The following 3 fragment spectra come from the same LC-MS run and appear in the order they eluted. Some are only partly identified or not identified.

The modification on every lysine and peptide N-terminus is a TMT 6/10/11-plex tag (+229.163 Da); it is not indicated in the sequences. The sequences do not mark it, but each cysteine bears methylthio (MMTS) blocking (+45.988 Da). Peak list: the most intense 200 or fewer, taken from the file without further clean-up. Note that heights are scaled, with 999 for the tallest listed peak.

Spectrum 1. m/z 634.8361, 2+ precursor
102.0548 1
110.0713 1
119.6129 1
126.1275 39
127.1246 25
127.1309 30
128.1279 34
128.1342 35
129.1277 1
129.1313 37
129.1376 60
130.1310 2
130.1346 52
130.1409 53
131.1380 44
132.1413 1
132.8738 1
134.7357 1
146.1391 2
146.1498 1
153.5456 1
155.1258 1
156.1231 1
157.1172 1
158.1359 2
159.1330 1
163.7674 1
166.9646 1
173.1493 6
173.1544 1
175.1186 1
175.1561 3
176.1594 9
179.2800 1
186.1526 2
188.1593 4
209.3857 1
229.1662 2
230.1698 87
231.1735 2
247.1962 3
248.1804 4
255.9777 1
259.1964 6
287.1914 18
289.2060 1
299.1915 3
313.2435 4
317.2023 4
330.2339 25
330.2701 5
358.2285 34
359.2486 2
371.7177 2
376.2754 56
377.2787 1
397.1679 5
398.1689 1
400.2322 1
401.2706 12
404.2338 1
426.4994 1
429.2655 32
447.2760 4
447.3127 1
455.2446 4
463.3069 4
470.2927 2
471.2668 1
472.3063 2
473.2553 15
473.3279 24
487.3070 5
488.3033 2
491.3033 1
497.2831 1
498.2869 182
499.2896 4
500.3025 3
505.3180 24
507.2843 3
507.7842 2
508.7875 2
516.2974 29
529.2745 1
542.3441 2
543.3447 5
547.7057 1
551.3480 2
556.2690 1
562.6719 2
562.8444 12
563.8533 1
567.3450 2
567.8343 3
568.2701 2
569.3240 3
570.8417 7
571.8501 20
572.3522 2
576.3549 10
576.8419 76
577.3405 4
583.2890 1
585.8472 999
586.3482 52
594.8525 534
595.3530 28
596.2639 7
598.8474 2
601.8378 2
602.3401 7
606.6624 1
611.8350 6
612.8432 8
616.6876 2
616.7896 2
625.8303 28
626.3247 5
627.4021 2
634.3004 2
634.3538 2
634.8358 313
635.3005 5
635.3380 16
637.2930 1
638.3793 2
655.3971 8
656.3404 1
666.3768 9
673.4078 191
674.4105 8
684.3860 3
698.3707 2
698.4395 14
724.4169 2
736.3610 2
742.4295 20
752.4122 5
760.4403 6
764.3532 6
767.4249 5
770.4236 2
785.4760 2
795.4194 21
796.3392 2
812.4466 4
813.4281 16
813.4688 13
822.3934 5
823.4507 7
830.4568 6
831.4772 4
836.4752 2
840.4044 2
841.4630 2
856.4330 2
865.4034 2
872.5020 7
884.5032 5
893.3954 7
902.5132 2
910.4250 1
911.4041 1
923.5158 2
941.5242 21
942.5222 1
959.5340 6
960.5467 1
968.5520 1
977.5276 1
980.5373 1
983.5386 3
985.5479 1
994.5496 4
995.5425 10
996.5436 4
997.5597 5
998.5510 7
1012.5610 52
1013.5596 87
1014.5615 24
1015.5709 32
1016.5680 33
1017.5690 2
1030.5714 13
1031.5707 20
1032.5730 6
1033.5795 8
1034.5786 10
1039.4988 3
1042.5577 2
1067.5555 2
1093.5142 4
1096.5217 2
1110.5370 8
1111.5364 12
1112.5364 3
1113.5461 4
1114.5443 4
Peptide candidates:
1. SSS(ph)PQPK, 55%
2. S(ph)SSPQPK, 20%
3. SS(ph)SPQPK, 15%
The doubt is over which residue is modified.
Fragment matches under the best match:
y1: 376.2754
y2: 473.3279
y4: 698.4395
b1: 317.2023
b2: 404.2338
b5: 796.3392
b6: 893.3954
y1-NH3: 359.2486
b3-H3PO4: 473.2553
b5-H3PO4: 698.3707
b6-H3PO4: 795.4194
a1: 289.2060
a6: 865.4034
p-H3PO4 2+: 585.8472
p-H2O 2+: 625.8303
p 2+: 634.8358
cleaved tag: 230.1698
reporter ion: 126.1275
reporter ion: 127.1246
reporter ion: 127.1309
reporter ion: 128.1279
reporter ion: 128.1342
reporter ion: 129.1277
reporter ion: 129.1313
reporter ion: 129.1376
reporter ion: 130.1310
reporter ion: 130.1346
reporter ion: 130.1409
reporter ion: 131.1380
reporter ion isotope: 132.1413
cleaved tag isotope: 231.1735
y1 isotope: 377.2787
p-H3PO4 2+ isotope: 586.3482
p 2+ isotope: 635.3380

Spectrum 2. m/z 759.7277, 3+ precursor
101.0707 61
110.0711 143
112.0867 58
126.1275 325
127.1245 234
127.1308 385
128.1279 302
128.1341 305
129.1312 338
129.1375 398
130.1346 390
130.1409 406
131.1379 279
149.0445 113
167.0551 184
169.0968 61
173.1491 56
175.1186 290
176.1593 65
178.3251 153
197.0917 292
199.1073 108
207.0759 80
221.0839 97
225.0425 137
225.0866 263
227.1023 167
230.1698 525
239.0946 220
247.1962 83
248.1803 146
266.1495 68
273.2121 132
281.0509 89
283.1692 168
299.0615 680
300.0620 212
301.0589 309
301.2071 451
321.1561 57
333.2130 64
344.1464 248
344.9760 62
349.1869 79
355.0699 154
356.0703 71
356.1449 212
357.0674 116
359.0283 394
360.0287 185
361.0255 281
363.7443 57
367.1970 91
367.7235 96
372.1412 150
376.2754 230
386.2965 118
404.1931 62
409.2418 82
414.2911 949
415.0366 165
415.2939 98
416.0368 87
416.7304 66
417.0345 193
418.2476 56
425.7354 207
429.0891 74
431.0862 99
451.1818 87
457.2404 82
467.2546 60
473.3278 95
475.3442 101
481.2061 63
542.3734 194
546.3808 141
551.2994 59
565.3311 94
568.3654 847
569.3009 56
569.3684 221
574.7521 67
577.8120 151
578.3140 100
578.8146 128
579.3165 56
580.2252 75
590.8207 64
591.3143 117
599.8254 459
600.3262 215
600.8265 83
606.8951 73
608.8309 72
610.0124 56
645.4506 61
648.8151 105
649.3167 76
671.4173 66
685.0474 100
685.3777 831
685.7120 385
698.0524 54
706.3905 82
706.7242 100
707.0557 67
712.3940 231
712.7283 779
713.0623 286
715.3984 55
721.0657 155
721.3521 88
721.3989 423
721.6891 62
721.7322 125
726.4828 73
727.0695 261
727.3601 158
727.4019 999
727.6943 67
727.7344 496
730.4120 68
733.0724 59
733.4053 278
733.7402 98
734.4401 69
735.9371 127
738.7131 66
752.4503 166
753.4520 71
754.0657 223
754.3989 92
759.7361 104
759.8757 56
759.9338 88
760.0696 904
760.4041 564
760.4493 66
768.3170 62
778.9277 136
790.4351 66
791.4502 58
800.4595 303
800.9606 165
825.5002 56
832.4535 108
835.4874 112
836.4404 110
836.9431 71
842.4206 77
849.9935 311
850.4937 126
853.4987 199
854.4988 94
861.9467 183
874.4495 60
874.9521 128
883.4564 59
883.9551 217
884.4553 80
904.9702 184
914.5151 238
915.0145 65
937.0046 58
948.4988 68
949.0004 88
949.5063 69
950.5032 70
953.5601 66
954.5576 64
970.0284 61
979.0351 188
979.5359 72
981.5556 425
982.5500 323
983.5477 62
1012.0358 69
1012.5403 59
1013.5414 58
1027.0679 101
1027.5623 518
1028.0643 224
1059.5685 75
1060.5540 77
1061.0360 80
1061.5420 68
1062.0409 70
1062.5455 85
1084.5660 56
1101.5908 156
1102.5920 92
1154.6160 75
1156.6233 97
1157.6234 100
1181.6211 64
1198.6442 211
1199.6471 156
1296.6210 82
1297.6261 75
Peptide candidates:
1. ALPGPSTQPPAT(ph)PTSPHRR, 80%
2. ALPGPSTQPPATPTS(ph)PHRR, 15%
The doubt is over which residue is modified.
Protein's organism: Mus musculus
Fragment matches under the best match:
y1: 175.1186
y4: 565.3311
y4 2+: 283.1692
y7 2+: 425.7354
y11: 1296.6210
y11 2+: 648.8151
b1: 301.2071
b2: 414.2911
b4: 568.3654
b6: 752.4503
b7: 853.4987
b8: 981.5556
y7-H2O: 832.4535
y7-H2O 2+: 416.7304
y8-H3PO4 2+: 467.2546
y10-H3PO4: 1101.5908
y10-H3PO4 2+: 551.2994
y11-H3PO4: 1198.6442
y11-H3PO4 2+: 599.8254
y17-H3PO4 2+: 883.4564
b6-H2O: 734.4401
b7-H2O: 835.4874
a1: 273.2121
a2: 386.2965
a7: 825.5002
a8: 953.5601
p-H3PO4 3+: 727.0695
int PPA: 266.1495
Q immonium: 101.0707
H immonium: 110.0711
R-NH3 immonium: 112.0867
cleaved tag: 230.1698
reporter ion: 126.1275
reporter ion: 127.1245
reporter ion: 127.1308
reporter ion: 128.1279
reporter ion: 128.1341
reporter ion: 129.1312
reporter ion: 129.1375
reporter ion: 130.1346
reporter ion: 130.1409
reporter ion: 131.1379
b2 isotope: 415.2939
b4 isotope: 569.3684
y11-H3PO4 2+ isotope: 600.3262
y11-H3PO4 2+ 2nd isotope: 600.8265
y11 2+ isotope: 649.3167
b6 isotope: 753.4520
b7 isotope: 854.4988
a8 isotope: 954.5576
y10-H3PO4 isotope: 1102.5920
y11-H3PO4 isotope: 1199.6471
y11 isotope: 1297.6261

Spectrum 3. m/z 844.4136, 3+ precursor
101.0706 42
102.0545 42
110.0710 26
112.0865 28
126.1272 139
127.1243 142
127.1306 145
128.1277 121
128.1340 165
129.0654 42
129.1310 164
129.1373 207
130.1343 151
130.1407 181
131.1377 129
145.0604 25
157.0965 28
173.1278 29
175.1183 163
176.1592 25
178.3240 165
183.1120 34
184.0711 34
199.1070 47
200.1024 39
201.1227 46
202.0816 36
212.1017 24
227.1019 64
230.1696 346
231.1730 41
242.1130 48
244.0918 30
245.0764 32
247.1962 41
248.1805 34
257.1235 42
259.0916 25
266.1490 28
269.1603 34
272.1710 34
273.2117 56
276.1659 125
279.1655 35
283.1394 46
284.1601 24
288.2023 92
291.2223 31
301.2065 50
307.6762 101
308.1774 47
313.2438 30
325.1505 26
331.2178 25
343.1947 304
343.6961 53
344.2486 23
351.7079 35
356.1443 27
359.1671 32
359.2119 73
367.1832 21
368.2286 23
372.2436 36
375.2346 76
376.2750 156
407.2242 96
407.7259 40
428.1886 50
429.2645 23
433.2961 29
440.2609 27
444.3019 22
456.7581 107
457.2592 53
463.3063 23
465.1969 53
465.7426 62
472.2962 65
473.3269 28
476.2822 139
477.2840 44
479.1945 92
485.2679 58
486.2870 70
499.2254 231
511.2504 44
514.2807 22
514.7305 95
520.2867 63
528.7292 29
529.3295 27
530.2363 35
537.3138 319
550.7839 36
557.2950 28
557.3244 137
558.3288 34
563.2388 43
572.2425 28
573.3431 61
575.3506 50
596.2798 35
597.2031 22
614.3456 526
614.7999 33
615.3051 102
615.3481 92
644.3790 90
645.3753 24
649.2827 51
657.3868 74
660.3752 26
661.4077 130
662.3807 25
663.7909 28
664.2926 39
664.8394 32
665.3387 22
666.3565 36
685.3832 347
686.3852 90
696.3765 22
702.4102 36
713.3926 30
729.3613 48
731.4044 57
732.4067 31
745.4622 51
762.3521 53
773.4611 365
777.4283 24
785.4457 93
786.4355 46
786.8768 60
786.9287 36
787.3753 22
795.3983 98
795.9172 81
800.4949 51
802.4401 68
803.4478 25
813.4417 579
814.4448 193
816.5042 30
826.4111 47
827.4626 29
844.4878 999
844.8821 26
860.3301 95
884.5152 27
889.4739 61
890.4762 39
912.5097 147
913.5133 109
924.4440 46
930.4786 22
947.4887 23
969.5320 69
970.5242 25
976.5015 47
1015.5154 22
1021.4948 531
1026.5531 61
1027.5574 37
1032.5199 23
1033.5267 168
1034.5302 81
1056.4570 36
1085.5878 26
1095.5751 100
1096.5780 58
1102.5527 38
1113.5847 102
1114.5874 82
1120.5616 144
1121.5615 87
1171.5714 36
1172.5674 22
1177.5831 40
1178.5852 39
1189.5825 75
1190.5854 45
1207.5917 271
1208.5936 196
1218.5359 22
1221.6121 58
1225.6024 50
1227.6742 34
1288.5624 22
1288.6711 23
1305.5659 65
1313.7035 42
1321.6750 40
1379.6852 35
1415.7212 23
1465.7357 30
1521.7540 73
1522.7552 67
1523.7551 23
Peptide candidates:
1. AAGGAGAQVGGSISSGSSASS(ph)VTVTR, 85%
2. AAGGAGAQVGGSISSGSSAS(ph)SVTVTR, 10%
The doubt is over which residue is modified.
Residues whose order the peaks leave open: S15-S21
Fragment matches under the best match:
y1: 175.1183
y2: 276.1659
y3: 375.2346
y4: 476.2822
y5: 575.3506
y12: 1218.5359
y13: 1305.5659
b1: 301.2065
b2: 372.2436
b3: 429.2645
b4: 486.2870
b5: 557.3244
b6: 614.3456
b7: 685.3832
b8: 813.4417
b9: 912.5097
b10: 969.5320
b11: 1026.5531
b12: 1113.5847
b14: 1313.7035
y7-H3PO4: 731.4044
y8-H3PO4: 802.4401
y9-H3PO4: 889.4739
y10-H3PO4: 976.5015
y11-H3PO4: 1033.5267
y12-H3PO4: 1120.5616
y13-H3PO4: 1207.5917
y17-H3PO4: 1521.7540
b12-H2O: 1095.5751
a1: 273.2117
a2: 344.2486
a5: 529.3295
a7: 657.3868
a8: 785.4457
a9: 884.5152
a12: 1085.5878
int GGS-H2O: 184.0711
int AGA: 200.1024
int GGS: 202.0816
int GAQ: 257.1235
Q immonium: 101.0706
R-NH3 immonium: 112.0865
cleaved tag: 230.1696
reporter ion: 126.1272
reporter ion: 127.1243
reporter ion: 127.1306
reporter ion: 128.1277
reporter ion: 128.1340
reporter ion: 129.1310
reporter ion: 129.1373
reporter ion: 130.1343
reporter ion: 130.1407
reporter ion: 131.1377
cleaved tag isotope: 231.1730
y4 isotope: 477.2840
b5 isotope: 558.3288
b6 isotope: 615.3481
b7 isotope: 686.3852
y7-H3PO4 isotope: 732.4067
y8-H3PO4 isotope: 803.4478
b8 isotope: 814.4448
y9-H3PO4 isotope: 890.4762
b9 isotope: 913.5133
b11 isotope: 1027.5574
y11-H3PO4 isotope: 1034.5302
b12-H2O isotope: 1096.5780
b12 isotope: 1114.5874
y12-H3PO4 isotope: 1121.5615
y13-H3PO4 isotope: 1208.5936
y17-H3PO4 isotope: 1522.7552
y17-H3PO4 2nd isotope: 1523.7551

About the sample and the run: The biological source of the sample is Mus musculus. Experimental condition: strain: C57BL/6J; material: quadriceps muscle; extract: TiO2 phosphopeptide enrichment (acetyl-lysine flow-through); sex: female; mixed groups: young, aged, aged + Corylin, pooled reference. enzyme=trypsin. MS used: Orbitrap Fusion Lumos.